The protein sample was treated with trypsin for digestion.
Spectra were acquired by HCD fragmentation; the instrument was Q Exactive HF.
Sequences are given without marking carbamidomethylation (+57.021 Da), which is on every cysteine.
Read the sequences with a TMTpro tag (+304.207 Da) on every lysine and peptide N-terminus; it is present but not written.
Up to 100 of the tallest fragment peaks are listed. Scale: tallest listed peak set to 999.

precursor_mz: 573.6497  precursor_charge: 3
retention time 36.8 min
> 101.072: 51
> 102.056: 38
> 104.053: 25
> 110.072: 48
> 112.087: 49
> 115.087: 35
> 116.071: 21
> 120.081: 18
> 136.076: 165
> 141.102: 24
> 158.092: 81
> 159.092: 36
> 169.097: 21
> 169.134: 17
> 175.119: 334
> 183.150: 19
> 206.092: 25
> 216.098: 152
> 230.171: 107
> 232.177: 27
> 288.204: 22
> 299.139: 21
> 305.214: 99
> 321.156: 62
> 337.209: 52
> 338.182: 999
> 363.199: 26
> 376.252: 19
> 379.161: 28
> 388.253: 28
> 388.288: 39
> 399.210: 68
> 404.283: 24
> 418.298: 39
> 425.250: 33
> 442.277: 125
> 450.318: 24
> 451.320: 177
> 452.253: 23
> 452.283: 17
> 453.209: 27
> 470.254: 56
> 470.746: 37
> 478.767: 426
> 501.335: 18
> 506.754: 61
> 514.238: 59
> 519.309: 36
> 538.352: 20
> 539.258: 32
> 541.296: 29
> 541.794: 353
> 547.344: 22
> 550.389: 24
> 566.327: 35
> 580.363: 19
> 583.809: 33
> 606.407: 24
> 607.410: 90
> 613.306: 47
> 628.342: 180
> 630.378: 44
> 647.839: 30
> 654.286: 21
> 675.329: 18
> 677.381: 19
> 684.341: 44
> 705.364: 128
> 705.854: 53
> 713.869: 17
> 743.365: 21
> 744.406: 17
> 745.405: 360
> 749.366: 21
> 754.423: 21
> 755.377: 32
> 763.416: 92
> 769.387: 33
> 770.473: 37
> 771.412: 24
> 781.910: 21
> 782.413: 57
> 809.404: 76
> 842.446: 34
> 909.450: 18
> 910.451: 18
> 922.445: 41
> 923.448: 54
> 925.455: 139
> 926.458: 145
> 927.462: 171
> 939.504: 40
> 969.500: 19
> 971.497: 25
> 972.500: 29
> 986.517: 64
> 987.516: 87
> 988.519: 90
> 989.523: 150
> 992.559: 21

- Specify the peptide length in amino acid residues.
  The peptide is 12 residues long.

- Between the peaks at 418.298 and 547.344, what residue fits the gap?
  The separation is 129.046, consistent with glutamate (E) at residue mass 129.043.

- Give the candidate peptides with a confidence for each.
  IETDPADRTQLR [99%]

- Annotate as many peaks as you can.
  {"175.119": "y1", "288.204": "y2", "337.209": "y5++", "478.767": "y8++", "418.298": "b1", "547.344": "b2", "763.416": "b4", "158.092": "y1-NH3", "771.412": "y6-NH3", "939.504": "y8-NH3", "470.254": "y8-NH3++", "630.378": "b3-H2O", "745.405": "b4-H2O", "101.072": "Imm-Q", "102.056": "Imm-E", "112.087": "Imm-R-NH3", "305.214": "tag ion"}

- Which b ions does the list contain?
  b1, b2 and b4.

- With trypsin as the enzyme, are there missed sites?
  Yes; the enzyme missed 1, after R8.